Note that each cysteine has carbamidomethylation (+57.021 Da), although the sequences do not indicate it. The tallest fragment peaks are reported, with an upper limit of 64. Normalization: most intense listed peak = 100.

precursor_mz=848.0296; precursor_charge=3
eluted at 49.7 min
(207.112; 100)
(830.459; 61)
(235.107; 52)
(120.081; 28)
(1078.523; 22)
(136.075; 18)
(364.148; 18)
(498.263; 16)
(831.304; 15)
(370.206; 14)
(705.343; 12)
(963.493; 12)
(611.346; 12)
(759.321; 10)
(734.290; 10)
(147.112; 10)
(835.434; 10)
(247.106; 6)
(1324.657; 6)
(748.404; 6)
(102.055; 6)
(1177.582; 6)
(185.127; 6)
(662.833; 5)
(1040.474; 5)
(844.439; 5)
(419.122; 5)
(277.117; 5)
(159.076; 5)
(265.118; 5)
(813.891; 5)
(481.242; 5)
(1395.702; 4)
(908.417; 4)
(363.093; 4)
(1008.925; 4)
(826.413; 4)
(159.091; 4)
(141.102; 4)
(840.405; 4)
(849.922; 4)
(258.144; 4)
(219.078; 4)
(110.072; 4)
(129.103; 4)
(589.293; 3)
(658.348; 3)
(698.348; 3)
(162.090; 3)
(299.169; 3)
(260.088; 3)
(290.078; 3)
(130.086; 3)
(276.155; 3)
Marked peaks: 185.127 (y1), 299.169 (y2), 370.206 (y3), 498.263 (y4), 611.346 (y5), 748.404 (y6), 835.434 (y7), 963.493 (y8), 1078.523 (y9), 1177.582 (y10), 589.293 (y10^2), 1324.657 (y11), 662.833 (y11^2), 1395.702 (y12), 698.348 (y12^2), 235.107 (b2), 364.148 (b3), 481.242 (y4-NH3), 207.112 (a2), 277.117 (internal-FE), 290.078 (internal-CE), 363.093 (internal-SDC), 419.122 (internal-CEE), 102.055 (immonium E), 110.072 (immonium H), 120.081 (immonium F), 136.075 (immonium Y)
Peptide call: SFEYSDCEEAFVDQSHLQANR[+10.0083]
Conf.: secure, 99%
Modified residues: a heavy SILAC label on R21
Calculated monoisotopic mass: 2541.0742 Da
Error: -2.8 ppm
Bond coverage: 14 of 20
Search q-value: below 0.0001
Protein match: Zinc finger protein 121 (ZNF121, P58317)
Location: 87-107
Protein's organism: Homo sapiens
Observed mass: 2541.067 Da
Stretches of unproven order: S1-F2, Y4-E9

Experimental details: The sample was obtained from Homo sapiens. Sample conditions: strain: HEK293T; material: nuclear extract pull-down; extract: mononucleosome pull-down, in-gel digest; bait: H2AK119ub1 mononucleosome and unmodified H2A mononucleosome mixed. Protein digestion was performed with trypsin. Note that the data were acquired on Q Exactive with HCD fragmentation.